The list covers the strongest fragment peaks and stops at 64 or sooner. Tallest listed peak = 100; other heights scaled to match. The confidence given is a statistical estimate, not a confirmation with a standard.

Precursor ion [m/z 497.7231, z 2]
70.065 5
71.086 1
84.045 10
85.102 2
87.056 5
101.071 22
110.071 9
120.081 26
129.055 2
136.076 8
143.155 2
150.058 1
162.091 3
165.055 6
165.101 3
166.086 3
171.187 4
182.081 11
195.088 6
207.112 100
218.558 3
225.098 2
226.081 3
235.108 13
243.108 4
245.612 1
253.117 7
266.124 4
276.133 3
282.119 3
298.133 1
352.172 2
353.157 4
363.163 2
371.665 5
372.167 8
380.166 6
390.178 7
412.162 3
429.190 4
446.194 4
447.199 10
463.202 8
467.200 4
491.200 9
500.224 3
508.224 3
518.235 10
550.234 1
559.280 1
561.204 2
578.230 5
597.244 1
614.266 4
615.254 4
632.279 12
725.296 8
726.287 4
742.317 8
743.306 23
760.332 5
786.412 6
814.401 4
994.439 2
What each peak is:
166.086 y1 +F
253.117 y2 +S
390.178 y3 +H
447.199 y4 +G
518.235 y5 +A
632.279 y6 +N
760.332 y7 +Q
235.108 b2 +SF
363.163 b3 +Q
742.317 b7
371.665 b7++
372.167 y3-H2O
429.190 y4-H2O
500.224 y5-H2O
614.266 y6-H2O
615.254 y6-NH3
743.306 y7-NH3
725.296 b7-NH3
207.112 a2
994.439 parent
195.088 int. GH
225.098 int. HS
243.108 int. QN
266.124 int. AGH
276.133 int. FQ
282.119 int. GHS
353.157 int. AGHS
380.166 int. NAGH
84.045 immonium Q-NH3
87.056 immonium N
101.071 immonium Q
110.071 immonium H
120.081 immonium F
Assignment: SFQNAGHSF
Estimated probability: 99%
Chemical formula: C44H59N13O14; Monoisotopic mass: 993.4304 Da; Error: +1.2 ppm; Matched intensity: 75%; Bond coverage: 7 of 8; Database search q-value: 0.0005; Precursor neutral mass: 993.432 Da

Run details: Organism: Homo sapiens. Conditions of this sample: extract: MHC class I immunoprecipitated peptides. Sample preparation did not include digestion with a protease. Instrument for these spectra: orbitrap.